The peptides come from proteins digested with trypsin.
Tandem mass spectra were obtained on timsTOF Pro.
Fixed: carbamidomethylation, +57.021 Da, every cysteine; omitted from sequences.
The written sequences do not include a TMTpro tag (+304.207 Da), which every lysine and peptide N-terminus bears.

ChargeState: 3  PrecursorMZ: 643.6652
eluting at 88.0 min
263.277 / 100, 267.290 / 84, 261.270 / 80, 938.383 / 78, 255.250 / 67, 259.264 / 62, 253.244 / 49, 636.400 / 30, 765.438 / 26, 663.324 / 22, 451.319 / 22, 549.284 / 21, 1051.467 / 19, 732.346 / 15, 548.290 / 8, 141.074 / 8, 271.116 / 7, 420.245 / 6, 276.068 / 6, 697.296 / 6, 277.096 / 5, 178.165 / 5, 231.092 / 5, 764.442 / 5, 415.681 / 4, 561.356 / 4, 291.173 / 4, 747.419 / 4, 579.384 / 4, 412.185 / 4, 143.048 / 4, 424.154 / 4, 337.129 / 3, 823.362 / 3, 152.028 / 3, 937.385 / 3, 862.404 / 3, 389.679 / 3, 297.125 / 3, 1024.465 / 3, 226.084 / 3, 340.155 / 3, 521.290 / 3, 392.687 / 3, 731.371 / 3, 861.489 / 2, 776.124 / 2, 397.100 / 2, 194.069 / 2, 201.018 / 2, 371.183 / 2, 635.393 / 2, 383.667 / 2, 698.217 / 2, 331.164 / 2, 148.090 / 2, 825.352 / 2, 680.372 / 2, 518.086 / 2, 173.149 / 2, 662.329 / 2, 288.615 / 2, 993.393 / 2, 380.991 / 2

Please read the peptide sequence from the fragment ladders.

Precursor (3+) at m/z 643.6652: neutral mass 1927.974 Da.

y ions in order from the C-terminus, measured from water plus a proton (19.018):
y1 451.319: +432.301 = K(+304.21)
y2 579.384: +128.065 = Q
y3 636.400: +57.016 = G
y4 765.438: +129.038 = E
From the final y ion to the full peptide (MH+): 1163.54 = a gap, left open

b ions, from the N-terminus, starting at a proton (1.007):
b1 420.245: +419.238 = D with the terminal +304.21
b2 549.284: +129.039 = E
b3 663.324: +114.040 = N
b4 823.362: +160.038 = C(+57.02)
b5 938.383: +115.021 = D
b6 1051.467: +113.084 = L/I

The complement of y 765.438 lies 113.08 from b 1051.467: L/I

Match: DENCDLLEGQK, calculated mass 1927.981 Da. These steps cannot tell L from I.

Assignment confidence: firm, 99%
Assigned peaks: y1 = 451.32, y2 = 579.38, y3 = 636.40, y4 = 765.44, b1 = 420.25, b2 = 549.28, b3 = 663.32, b4 = 823.36, b5 = 938.38, b6 = 1051.47, y4-18 = 747.42, y5-17 = 861.49, a2 = 521.29